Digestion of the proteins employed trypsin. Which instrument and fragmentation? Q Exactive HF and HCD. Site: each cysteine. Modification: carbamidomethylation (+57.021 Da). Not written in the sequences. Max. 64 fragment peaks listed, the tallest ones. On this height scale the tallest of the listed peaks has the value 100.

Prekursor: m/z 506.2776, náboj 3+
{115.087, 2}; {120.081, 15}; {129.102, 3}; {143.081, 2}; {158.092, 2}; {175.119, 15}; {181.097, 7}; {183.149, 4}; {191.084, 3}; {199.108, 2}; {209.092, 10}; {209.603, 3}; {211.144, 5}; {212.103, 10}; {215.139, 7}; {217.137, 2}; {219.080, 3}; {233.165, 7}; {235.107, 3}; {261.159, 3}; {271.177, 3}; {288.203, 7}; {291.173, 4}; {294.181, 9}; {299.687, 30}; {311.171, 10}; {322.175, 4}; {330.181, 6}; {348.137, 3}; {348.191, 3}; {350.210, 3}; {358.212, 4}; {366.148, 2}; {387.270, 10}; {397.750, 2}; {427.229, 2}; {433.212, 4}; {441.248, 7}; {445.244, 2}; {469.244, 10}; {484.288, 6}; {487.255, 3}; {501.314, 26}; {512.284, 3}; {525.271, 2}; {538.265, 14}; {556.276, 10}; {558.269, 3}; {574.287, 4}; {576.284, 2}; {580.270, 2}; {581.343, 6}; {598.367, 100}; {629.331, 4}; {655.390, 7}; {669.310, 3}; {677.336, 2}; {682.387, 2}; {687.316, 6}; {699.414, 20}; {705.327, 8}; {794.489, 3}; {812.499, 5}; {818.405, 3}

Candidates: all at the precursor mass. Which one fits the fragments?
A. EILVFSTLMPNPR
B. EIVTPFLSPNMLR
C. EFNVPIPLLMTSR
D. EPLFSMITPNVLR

EPLFSMITPNVLR, option D. Compare the matched b and y ions: 1 for A, 2 for B, 1 for C and 13 for D.

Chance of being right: 99%
Ions assigned:
120.08 → immonium F
158.09 → y(1)-NH3+
175.12 → y(1)+
183.15 → internal-PL-CO
191.08 → internal-SM-CO
199.11 → a(2)+
209.09 → b(2)-H2O+
211.14 → internal-PL
212.10 → internal-PN
215.14 → internal-IT
219.08 → internal-SM
233.17 → internal-LF-CO
235.11 → internal-FS
261.16 → internal-LF
271.18 → y(2)-NH3+
288.20 → y(2)+
291.17 → y(5)-NH3++
299.69 → y(5)++
311.17 → internal-PNV
322.18 → b(3)-H2O+
330.18 → internal-LFS-H2O
348.14 → internal-FSM-H2O
348.19 → internal-LFS
350.21 → y(6)++
358.21 → internal-PLF
366.15 → internal-FSM
387.27 → y(3)+
397.75 → y(7)-H2O++
433.21 → internal-SMIT
445.24 → internal-PLFS
469.24 → b(4)-H2O+
484.29 → y(4)-NH3+
487.26 → b(4)+
501.31 → y(4)+
556.28 → b(5)-H2O+
574.29 → b(5)+
576.28 → internal-PLFSM
581.34 → y(5)-NH3+
598.37 → y(5)+
677.34 → a(6)+
682.39 → y(6)-NH3+
687.32 → b(6)-H2O+
699.41 → y(6)+
705.33 → b(6)+
794.49 → y(7)-H2O+
812.50 → y(7)+
818.41 → b(7)+